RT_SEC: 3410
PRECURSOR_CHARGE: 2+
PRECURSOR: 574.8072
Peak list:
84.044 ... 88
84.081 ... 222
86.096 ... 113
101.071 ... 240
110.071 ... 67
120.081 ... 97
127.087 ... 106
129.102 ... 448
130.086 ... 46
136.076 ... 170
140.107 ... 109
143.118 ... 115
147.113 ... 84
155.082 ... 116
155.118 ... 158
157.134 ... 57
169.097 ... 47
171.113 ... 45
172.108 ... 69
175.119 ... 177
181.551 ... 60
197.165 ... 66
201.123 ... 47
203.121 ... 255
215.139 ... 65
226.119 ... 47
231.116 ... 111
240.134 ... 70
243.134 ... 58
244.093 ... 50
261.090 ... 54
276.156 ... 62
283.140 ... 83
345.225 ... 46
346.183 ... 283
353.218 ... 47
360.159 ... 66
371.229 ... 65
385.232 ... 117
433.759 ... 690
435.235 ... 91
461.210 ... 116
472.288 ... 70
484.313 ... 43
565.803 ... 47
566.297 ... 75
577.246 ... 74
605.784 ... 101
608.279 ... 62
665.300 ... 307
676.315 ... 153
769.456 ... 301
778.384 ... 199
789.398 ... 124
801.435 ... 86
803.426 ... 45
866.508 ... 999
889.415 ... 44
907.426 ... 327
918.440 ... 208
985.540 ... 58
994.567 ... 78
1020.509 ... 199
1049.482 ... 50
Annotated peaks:
y1 +R	175.119
y3 +GN	346.183
y4 +N[Deamidated]	461.210
y5 +F	608.279
y6 +G	665.300
y7 +I	778.384
y8 +E	907.426
y9 +L	1020.509
b3 +KLE	371.229
b4 +I	484.313
b7 +GFN[Deamidated]	803.426
y8-H2O	889.415
b3-H2O	353.218
precursor-H2O++	565.803
precursor-NH3++	566.297
E-H2O immonium	84.044
K-NH3 immonium	84.081
L/I immonium	86.096
F immonium	120.081
Peptide candidates:
1. KLEIGFN[Deamidated]GNR	very high
Mods: deamidation on N7; Molecular formula: C50H81N15O16; Monoisotopic mass: 1147.5986 Da; Share of listed intensity explained: 29%; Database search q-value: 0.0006; Precursor neutral mass: 1147.600 Da; Stretches of unproven order: G8-N9

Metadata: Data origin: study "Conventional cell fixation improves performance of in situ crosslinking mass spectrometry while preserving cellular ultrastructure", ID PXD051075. Organisms in this study: Escherichia coli and Homo sapiens. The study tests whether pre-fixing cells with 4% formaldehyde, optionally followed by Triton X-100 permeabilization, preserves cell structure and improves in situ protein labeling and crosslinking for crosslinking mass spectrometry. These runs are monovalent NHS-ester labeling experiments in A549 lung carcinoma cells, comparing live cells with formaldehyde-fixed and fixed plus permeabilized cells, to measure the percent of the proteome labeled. Experimental condition: strain: A549; material: cells; treatment: 4% formaldehyde fixation; dose: 1 mM labeling reagent; time: 30 min labeling; medium: Ham's F-12K with 10% FBS. The proteins underwent trypsin digestion. Fragment spectra were generated by HCD and measured on Orbitrap Eclipse.